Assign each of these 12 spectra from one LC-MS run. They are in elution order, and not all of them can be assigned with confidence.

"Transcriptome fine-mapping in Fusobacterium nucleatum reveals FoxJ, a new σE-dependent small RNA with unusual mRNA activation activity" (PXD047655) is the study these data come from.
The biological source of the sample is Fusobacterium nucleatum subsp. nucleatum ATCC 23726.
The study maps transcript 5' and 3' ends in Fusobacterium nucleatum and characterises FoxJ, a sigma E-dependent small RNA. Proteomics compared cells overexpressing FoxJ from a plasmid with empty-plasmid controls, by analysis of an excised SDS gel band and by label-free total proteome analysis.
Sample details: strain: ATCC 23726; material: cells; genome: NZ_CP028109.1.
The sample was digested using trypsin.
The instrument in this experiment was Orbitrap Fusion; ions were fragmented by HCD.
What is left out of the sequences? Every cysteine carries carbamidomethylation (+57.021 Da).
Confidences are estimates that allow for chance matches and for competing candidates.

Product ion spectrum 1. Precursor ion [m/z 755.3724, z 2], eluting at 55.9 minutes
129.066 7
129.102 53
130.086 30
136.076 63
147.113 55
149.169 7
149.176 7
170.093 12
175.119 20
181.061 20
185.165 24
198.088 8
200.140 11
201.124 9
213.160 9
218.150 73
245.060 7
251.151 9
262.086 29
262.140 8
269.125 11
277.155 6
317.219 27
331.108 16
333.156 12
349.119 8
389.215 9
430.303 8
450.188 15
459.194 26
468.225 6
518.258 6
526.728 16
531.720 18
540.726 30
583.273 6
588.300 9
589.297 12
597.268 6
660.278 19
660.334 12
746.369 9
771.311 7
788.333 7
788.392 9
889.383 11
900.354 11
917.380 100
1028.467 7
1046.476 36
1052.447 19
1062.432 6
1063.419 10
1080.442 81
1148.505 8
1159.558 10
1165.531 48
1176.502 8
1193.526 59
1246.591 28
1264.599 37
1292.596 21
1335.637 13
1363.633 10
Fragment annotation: y1 +K 147.113, y2 +A 218.150, y3 +V 317.219, y4 +L 430.303, b5 660.278, b7 +GA 788.333, b8 +E 917.380, b8 2+ 459.194, b9 +Y 1080.442, b9 2+ 540.726, b10 +L 1193.526, b10 2+ 597.268, b11 +V 1292.596, b12 +A 1363.633, y1-H2O 129.102, y1-NH3 130.086, y2-H2O 200.140, y2-NH3 201.124, b7-NH3 771.311, b8-NH3 900.354, b8-H2O 2+ 450.188, b9-H2O 1062.432, b9-NH3 1063.419, b9-H2O 2+ 531.720, b10-NH3 1176.502, a8 889.383, a9 1052.447, a10 1165.531, a11 1264.599, a12 1335.637, precursor-H2O 2+ 746.369, internal GA 129.066, internal LV-CO 185.165, internal LV 213.160, internal YL 277.155, immonium Y 136.076
Assignment: QMREN(+0.98)GAEYLVAK
Match confidence: high, 95%
Modifications: deamidation on N5
Source protein: Large ribosomal subunit protein uL10 (rplJ, Q8RHI4)
Location: 42-54
Organism: Fusobacterium nucleatum

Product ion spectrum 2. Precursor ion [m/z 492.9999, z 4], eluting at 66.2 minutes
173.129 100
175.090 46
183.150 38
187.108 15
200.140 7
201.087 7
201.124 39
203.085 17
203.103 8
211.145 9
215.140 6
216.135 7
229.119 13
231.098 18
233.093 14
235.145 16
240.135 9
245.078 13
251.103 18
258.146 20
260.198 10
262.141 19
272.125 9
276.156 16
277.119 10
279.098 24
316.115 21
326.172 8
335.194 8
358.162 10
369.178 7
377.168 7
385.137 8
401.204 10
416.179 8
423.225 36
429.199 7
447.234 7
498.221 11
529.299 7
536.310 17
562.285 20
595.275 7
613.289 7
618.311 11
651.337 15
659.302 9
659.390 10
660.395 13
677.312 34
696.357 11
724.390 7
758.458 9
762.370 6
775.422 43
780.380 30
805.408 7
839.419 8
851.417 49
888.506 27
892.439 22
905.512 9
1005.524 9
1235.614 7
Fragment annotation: y2 +DK 262.141, y3 +D 377.168, y5 +GK 562.285, y6 +N(+0.98) 677.312, y7 +K 805.408, y8 +S 892.439, y9 +I 1005.524, y11 +TE 1235.614, y11 2+ 618.311, y13 2+ +GV 696.357, b2 +SI 201.124, y6-H2O 659.302, a2 173.129, internal GVT-H2O 240.135, internal GVT 258.146, internal DVG 272.125, internal N(+0.98)GKD 416.179
Assignment: SIYDVGVTEISKN(+0.98)GKDDK
Match confidence: very high, 99%
Modifications: deamidation on N13
Source protein: Urocanate hydratase (hutU, D5RDU2)
Location: 413-430
Organism: Fusobacterium nucleatum

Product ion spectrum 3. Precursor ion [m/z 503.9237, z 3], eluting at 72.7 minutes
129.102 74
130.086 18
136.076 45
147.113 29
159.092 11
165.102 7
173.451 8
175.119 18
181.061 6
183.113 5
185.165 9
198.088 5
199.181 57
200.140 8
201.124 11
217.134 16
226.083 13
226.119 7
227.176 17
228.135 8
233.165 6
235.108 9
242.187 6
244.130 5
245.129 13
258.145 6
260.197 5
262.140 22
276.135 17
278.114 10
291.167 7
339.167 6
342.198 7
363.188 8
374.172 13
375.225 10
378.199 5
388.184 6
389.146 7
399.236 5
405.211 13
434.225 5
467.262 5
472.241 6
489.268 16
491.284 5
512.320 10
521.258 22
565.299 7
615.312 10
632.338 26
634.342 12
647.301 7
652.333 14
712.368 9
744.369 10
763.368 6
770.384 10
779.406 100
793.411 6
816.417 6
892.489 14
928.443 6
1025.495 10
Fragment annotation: y1 +K 147.113, y3 +SE 363.188, y4 +A 434.225, y5 +S 521.258, y6 +L 634.342, b6 744.369, y1-H2O 129.102, y1-NH3 130.086, y2-H2O 258.145, immonium W 159.092
Assignment: KWLDSNMLSASEK as its M+1 isotope
Match confidence: high, 90%
Modifications: none
Source protein: Phosphoglucomutase/phosphomannomutase, alpha/beta/alpha domain II (pgm, D5RAG9)
Location: 26-38
Organism: Fusobacterium nucleatum
Probably mixed in: QDLKPFEYNLDK/3 at m/z 503.92, with y2 262.140, y3 375.225, y4 489.268, y5 652.333, y7 928.443, y8 1025.495

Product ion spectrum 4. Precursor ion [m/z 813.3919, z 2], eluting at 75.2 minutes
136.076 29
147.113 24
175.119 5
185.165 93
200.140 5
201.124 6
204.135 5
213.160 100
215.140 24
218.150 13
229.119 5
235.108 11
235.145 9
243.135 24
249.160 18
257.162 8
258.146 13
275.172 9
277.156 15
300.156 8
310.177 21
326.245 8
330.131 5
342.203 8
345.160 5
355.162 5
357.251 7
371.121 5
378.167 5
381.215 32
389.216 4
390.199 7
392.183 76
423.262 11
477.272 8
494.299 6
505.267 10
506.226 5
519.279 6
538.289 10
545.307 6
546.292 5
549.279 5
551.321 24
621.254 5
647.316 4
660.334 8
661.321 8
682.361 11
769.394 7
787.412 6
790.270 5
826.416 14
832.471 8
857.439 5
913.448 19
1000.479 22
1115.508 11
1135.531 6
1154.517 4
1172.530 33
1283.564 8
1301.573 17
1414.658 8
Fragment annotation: y1 +K 147.113, y2 +Q 275.172, y3 +N 389.216, y5 +GV 545.307, y6 +N(+0.98) 660.334, b4 506.226, b5 +D 621.254, y2-H2O 257.162, y2-NH3 258.146, a2 235.108
Assignment: DFKDDVFVN(+0.98)GVNQK
Match confidence: moderate, 80%
Other possibilities: DFKDDVFVNGVN(+0.98)QK (very low, 5%)
The fragments leave the site open.
Source protein: TonB-dependent receptor plug domain protein (HMPREF0397_0113, D5RA78)
Location: 338-351
Organism: Fusobacterium nucleatum

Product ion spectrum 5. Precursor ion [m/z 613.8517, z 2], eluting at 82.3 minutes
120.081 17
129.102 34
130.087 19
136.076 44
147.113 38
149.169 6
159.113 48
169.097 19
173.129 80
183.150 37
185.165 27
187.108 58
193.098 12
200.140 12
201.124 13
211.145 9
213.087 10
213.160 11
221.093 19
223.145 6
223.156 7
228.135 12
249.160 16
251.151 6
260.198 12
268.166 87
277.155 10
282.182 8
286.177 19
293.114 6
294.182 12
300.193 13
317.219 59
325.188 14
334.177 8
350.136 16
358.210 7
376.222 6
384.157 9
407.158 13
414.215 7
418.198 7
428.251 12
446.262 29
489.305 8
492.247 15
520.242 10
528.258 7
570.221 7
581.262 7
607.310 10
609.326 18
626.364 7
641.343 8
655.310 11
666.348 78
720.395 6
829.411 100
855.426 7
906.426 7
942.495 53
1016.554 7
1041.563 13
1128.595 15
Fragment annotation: y1 +K 147.113, y3 +QT 376.222, y4 +I 489.305, y5 +H 626.364, y8 +NLY 1016.554, b2 +PI 211.145, b3 +N 325.188, y1-H2O 129.102, y1-NH3 130.087, y3-H2O 358.210, a2 183.150, immonium Y 136.076
Assignment: PINLYHIQTK
Match confidence: moderate, 80%
Other possibilities: anything else (very low, 20%)

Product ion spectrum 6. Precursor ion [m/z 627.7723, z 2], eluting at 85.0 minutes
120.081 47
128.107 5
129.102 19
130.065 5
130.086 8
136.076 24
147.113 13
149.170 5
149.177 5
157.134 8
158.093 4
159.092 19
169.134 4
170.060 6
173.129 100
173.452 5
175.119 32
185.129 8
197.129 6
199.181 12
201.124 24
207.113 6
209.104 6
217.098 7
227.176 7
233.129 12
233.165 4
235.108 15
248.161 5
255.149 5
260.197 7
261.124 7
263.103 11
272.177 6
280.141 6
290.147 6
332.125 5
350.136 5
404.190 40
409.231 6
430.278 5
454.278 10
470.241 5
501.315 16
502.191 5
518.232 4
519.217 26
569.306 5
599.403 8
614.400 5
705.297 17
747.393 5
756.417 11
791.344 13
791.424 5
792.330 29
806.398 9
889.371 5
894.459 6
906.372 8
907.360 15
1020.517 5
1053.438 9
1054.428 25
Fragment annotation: y1 +R 175.119, y2 +D 290.147, y3 +N 404.190, y4 +N(+0.98) 519.217, y5 +W 705.297, y6 +S 792.330, y7 +D 907.360, y8 +F 1054.428, b2 +SI 201.124, y1-NH3 158.093, y4-NH3 502.191, a2 173.129, internal FD-CO 235.108, internal FD 263.103, internal FDS-H2O 332.125, internal FDS 350.136, immonium F 120.081, immonium W 159.092
Assignment: SIFDSWN(+0.98)NDR
Match confidence: high, 90%
Other possibilities: SIFDSWNN(+0.98)DR (very low, 5%)
The fragments leave the site open.
Modifications: deamidation on N7
Source protein: Pyruvate, phosphate dikinase (ppdK, D5RDT8)
Location: 191-200
Organism: Fusobacterium nucleatum

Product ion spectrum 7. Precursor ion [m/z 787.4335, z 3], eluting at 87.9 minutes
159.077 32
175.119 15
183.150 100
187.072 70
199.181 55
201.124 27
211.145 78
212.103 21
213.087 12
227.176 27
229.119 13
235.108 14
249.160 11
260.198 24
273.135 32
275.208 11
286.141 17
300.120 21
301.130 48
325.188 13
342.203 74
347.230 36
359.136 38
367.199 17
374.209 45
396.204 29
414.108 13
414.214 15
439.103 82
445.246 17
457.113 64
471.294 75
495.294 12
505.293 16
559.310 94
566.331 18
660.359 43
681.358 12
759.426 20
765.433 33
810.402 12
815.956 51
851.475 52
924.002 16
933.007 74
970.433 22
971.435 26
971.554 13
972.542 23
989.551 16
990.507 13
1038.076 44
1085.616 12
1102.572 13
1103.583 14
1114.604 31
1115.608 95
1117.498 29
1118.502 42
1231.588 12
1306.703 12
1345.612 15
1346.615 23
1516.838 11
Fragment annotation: y2 +LK 260.198, y3 +S 347.230, y5 +PD 559.310, y6 +T 660.359, y7 +V 759.426, y9 +NV 972.542, y10 +I 1085.616, y15 2+ 765.433, y16 2+ +T 815.956, y17 2+ +A 851.475, y18 2+ +Y 933.007, y19 2+ +L 989.551, y20 2+ +P 1038.076, b2 +DA 187.072, b3 +V 286.141, y18-H2O 2+ 924.002, a2 159.077, internal PDS 300.120, internal PLY 374.209, internal PLYA 445.246
Assignment: DAVPLYATGTGSK(+14.02)INVVTPDSLK
Match confidence: high, 85%
Other possibilities: anything else (very low, 15%)
Modifications: methylation on K13
Source protein: Outer membrane autotransporter barrel domain protein (HMPREF0397_1639, D5REK4)
Location: 725-747
Organism: Fusobacterium nucleatum

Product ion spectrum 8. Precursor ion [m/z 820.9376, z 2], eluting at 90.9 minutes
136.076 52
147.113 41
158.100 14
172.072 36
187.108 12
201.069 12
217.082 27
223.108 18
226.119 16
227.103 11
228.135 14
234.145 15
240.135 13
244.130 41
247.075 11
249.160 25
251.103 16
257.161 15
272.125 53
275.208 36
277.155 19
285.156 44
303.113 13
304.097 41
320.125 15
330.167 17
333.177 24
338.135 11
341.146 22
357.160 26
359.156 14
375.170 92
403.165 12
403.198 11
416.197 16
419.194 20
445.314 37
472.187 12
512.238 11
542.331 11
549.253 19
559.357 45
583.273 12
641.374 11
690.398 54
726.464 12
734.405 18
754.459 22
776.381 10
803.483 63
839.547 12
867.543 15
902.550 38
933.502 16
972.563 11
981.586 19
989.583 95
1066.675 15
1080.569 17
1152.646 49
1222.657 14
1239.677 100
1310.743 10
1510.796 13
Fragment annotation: y1 +K 147.113, y8 734.405, y10 +AQ 933.502, y11 +F 1080.569, b2 +GN 172.072, b3 +I 285.156, a3 257.161, immonium Y 136.076
Assignment: GNIYLFAQGGSTATLK
Match confidence: moderate, 80%
Other possibilities: anything else (very low, 20%)

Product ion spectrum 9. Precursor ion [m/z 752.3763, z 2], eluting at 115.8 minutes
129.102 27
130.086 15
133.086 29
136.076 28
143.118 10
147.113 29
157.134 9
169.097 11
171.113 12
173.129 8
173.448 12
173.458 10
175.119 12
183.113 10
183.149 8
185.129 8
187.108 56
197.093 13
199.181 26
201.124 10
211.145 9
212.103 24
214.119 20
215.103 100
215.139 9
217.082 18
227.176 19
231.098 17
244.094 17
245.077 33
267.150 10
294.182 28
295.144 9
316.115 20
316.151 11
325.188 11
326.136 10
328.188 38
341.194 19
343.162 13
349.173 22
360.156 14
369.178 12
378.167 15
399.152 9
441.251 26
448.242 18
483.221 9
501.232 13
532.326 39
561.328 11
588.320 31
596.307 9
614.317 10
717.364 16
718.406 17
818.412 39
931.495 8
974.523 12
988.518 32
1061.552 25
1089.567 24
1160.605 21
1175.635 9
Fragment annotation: y1 +K 147.113, y2 +F 294.182, y3 +F 441.251, y4 +F 588.320, y5 +E 717.364, y6 +T 818.412, y7 +I 931.495, y8 +G 988.518, y9 +T 1089.567, y10 +A 1160.605, b2 +VN 214.119, b3 +E 343.162, y1-H2O 129.102, y1-NH3 130.086, b2-NH3 197.093, b3-NH3 326.136, internal TEF-H2O 360.156, internal TEF 378.167
Assignment: VNEATGITEFFFK as its M+1 isotope
Match confidence: high, 85%
Other possibilities: anything else (very low, 15%)
Modifications: none
Source protein: MORN repeat protein (HMPREF0397_0397, D5RB12)
Location: 209-221
Organism: Fusobacterium nucleatum

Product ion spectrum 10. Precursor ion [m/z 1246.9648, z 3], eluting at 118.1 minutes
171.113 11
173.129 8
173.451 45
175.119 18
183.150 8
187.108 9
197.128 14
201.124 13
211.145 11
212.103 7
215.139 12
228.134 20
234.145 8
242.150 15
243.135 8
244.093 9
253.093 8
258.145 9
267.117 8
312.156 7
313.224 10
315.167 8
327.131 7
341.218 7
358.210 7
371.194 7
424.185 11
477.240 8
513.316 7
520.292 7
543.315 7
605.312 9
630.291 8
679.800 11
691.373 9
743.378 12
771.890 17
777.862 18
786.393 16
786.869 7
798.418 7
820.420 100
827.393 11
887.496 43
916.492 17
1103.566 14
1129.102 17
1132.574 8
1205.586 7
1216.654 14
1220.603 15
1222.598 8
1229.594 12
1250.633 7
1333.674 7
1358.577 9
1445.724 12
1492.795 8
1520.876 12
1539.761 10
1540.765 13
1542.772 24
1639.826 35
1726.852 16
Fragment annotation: y1 +R 175.119, y6 691.373, y8 +PV 887.496, y10 +SE 1103.566, y11 +I 1216.654, y14 +GGD 1445.724, y15 +P 1542.772, y15 2+ 771.890, y16 +P 1639.826, y16 2+ 820.420, y17 +S 1726.852, b3 +AGL 242.150, b4 +V 341.218, b6 +EC 630.291, b7 +L 743.378, b14 1358.577, a4 313.224, internal GL 171.113, internal TV-CO 173.129, internal VS 187.108, internal PV 197.128, internal TV 201.124, internal PGG 212.103, internal LT 215.139, internal GAV 228.134, internal AVS 258.145, internal VSQ 315.167, internal PGGD 327.131, internal EGAL 371.194, internal PPGGD 424.185
Assignment: AGLVECLGN(+0.98)GEEGALTVIGAVSPPGGDISEPVSQSTLR as its M+1 isotope
Match confidence: high, 90%
Modifications: deamidation on N9
Source protein: V-type ATP synthase alpha chain (ntpA, D5RFM7)
Location: 368-405
Organism: Fusobacterium nucleatum

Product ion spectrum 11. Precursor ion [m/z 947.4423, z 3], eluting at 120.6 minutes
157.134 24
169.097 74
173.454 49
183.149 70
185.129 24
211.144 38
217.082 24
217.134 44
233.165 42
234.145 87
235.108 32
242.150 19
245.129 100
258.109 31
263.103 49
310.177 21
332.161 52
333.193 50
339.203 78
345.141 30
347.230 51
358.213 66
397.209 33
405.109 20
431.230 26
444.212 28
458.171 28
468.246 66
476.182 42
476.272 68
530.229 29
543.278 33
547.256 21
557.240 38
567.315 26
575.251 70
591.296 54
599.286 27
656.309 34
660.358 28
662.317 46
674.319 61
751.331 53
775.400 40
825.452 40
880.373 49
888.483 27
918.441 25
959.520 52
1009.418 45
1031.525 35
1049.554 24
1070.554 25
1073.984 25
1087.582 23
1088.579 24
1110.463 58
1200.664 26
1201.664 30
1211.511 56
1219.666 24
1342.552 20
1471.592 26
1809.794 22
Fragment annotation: y2 +SK 234.145, y3 +I 347.230, y4 +E 476.272, y5 +N(+0.98) 591.296, y6 +C 751.331, y7 +E 880.373, y8 +E 1009.418, y9 +T 1110.463, y10 +T 1211.511, y11 +M 1342.552, y12 +E 1471.592, y15 +PIQ 1809.794, b5 476.182, b6 +V 575.251, b7 +V 674.319, b9 +PF 918.441, b10 +L 1031.525, b5-H2O 458.171, b6-H2O 557.240, b7-H2O 656.309, a6 547.256, internal PIQ 339.203, internal GATD 345.141, internal PFL 358.213, internal ECN(+0.98) 405.109, internal PIQE 468.246, internal PIQEM 599.286
Assignment: MGATDVVPFLPIQEMTTEECN(+0.98)EISK
Match confidence: very high, 99%
Modifications: deamidation on N21
Source protein: glutamate formimidoyltransferase (ftcD, D5RBK0)
Location: 85-109
Organism: Fusobacterium nucleatum

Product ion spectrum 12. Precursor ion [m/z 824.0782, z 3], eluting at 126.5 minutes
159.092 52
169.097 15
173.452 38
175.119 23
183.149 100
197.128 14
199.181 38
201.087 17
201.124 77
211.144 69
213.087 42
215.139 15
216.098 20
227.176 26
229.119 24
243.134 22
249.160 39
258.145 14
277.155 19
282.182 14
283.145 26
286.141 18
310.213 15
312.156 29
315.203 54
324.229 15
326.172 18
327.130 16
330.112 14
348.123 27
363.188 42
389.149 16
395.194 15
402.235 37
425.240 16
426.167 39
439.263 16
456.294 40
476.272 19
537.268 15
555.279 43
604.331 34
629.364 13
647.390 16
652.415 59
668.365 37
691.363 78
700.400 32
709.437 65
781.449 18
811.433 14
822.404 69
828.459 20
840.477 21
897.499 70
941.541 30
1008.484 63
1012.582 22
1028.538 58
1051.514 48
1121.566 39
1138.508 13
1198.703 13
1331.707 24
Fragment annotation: y3 +SEK 363.188, y4 +L 476.272, y6 +GA 604.331, y7 +S 691.363, y8 +M 822.404, y9 +W 1008.484, y10 +L 1121.566, y12 +PI 1331.707, b2 +YL 277.155, b10 1138.508, y2-H2O 258.145, a2 249.160, internal SGA 216.098, internal API 282.182, internal PIL 324.229, internal AEM(+15.99)-H2O 330.112, internal AEM(+15.99) 348.123, immonium W 159.092
Assignment: YLENTVAEM(+15.99)APILWMSGALSEK as its M+1 isotope
Match confidence: high, 90%
Modifications: oxidation on M9
Source protein: Anaerobic ribonucleoside-triphosphate reductase (nrdD, D5RA83)
Location: 471-492
Organism: Fusobacterium nucleatum